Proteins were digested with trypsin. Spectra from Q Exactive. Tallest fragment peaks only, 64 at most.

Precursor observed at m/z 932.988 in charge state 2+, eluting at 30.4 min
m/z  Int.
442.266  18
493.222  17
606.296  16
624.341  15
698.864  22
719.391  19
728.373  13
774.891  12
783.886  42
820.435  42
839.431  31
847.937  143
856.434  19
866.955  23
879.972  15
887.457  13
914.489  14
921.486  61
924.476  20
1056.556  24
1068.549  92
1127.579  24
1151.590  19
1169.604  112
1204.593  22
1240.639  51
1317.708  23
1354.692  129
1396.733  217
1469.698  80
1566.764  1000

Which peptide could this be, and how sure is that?
GIKPDNATFTTIISC[Carbamidomethyl]AR
Estimated confidence: very strong

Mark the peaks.
  493.222 y4+
  606.296 y5+
  719.391 y6+
  820.435 y7+
  921.486 y8+
  1068.549 y9+
  1169.604 y10+
  1240.639 y11+
  1354.692 y12+
  1469.698 y13+
  1566.764 y14+
  783.886 y14++
  847.937 y15++
  1151.590 y10-H2O+
  774.891 y14-H2O++
  839.431 y15-NH3++
  924.476 precursor-NH3++